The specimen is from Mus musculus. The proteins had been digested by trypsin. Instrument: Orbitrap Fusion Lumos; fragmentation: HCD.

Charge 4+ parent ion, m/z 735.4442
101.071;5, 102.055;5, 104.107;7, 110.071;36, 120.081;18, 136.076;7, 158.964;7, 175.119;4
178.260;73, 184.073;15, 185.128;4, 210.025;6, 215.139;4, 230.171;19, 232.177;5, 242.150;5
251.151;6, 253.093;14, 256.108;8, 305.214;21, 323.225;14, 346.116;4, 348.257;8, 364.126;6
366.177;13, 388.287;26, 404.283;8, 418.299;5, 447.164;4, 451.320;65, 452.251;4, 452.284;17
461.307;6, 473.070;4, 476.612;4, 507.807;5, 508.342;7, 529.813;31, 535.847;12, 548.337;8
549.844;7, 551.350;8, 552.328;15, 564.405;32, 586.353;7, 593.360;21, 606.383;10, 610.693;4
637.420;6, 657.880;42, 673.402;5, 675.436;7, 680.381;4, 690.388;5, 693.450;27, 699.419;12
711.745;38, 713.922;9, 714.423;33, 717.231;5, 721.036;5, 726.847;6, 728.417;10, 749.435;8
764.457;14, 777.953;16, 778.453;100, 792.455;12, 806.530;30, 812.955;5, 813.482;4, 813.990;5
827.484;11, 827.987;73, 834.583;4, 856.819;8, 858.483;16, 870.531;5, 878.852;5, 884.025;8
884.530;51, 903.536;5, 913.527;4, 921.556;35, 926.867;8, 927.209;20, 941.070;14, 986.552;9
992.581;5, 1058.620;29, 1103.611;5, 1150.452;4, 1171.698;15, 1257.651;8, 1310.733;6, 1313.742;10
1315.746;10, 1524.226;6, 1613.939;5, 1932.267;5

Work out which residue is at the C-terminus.
K (lysine).

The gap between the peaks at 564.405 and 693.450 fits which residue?
Gap 129.045: glutamate (E), residue mass 129.043.

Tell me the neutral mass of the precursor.
From (m/z − 1.00728) × 4 we get 2937.748 Da.

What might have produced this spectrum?
* (+304.21)-FVSK(+304.21)DELQVLLHDLELK(+304.21)	99%

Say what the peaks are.
| m/z | ion |
|---|---|
| 451.320 | y1 |
| 564.405 | y2 |
| 693.450 | y3 |
| 806.530 | y4 |
| 921.556 | y5 |
| 1058.620 | y6 |
| 529.813 | y6++ |
| 1171.698 | y7 |
| 586.353 | y7++ |
| 452.284 | b1 |
| 551.350 | b2 |
| 535.847 | b4++ |
| 593.360 | b5++ |
| 657.880 | b6++ |
| 714.423 | b7++ |
| 778.453 | b8++ |
| 827.987 | b9++ |
| 884.530 | b10++ |
| 941.070 | b11++ |
| 673.402 | b12+++ |
| 711.745 | b13+++ |
| 749.435 | b14+++ |
| 792.455 | b15+++ |
| 675.436 | y3-H2O |
| 242.150 | int. LQ |
| 251.151 | int. LH |
| 253.093 | int. HD |
| 366.177 | int. LHD |
| 548.337 | int. K(+304.21)D |
| 101.071 | imm(Q) |
| 102.055 | imm(E) |
| 110.071 | imm(H) |
| 120.081 | imm(F) |
| 305.214 | tag ion |

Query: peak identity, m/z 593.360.
mz=593.360; ion=b5++; description=the first 5 residues (FVSKD), charge 2+